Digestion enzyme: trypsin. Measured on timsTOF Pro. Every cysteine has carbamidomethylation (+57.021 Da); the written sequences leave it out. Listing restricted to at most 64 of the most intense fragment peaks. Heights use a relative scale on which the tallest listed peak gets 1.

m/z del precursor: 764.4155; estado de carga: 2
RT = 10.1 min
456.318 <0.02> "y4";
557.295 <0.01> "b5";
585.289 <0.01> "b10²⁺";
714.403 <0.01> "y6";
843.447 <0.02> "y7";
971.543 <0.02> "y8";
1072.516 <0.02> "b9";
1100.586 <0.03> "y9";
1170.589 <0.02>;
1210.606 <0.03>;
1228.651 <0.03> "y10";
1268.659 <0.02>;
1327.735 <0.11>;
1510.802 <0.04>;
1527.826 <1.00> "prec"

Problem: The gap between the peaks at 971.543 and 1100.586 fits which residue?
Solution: The step is 129.043; glutamate (E) has residue mass 129.043 and matches it.

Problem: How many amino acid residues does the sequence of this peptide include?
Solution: Number of residues: 13.

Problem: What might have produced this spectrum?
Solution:
  TVVQEKEEEPVIK | 99%

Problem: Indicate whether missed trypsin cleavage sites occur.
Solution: 1 in total, after K6.

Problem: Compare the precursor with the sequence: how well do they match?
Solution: Since the calculated m/z is 764.4169, the error works out to -1.8 ppm.